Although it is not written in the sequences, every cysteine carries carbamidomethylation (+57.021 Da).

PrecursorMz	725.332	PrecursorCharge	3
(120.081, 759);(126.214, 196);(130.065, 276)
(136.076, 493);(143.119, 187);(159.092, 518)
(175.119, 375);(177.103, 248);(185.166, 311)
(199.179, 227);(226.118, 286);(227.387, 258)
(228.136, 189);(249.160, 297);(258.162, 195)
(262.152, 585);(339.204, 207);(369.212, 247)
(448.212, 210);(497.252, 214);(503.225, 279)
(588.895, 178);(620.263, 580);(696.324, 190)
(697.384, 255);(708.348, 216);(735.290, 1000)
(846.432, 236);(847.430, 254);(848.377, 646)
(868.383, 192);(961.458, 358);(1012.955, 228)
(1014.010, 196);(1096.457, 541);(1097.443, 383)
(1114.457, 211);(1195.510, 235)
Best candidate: VLEHCIDCSVLLDGDADSR - 90%
Mods: only the fixed ones
Chemical formula: C88H144N26O34S2
Theoretical neutral mass: 2172.9780 Da
Matched intensity: 41%
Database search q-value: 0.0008
Interpreted peaks:
175.119: y1
185.166: a2
262.152: y2
448.212: y4
620.263: y6
735.290: y7
848.377: y8
961.458: y9
1096.457: b9-H2O
1114.457: b9
1195.510: b10-H2O

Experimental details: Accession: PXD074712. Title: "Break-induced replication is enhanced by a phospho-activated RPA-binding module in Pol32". Species in the dataset: Escherichia coli and Saccharomyces cerevisiae. Sample conditions: material: recombinant Trx-Pol32 RBM (aa 248-264) fusion protein expressed in E. coli; treatment: in vitro kinase reaction with TAP-tagged Cka2. Cleavage enzyme: trypsin. Instrument used: Orbitrap Exploris 480. Fragmentation used: HCD.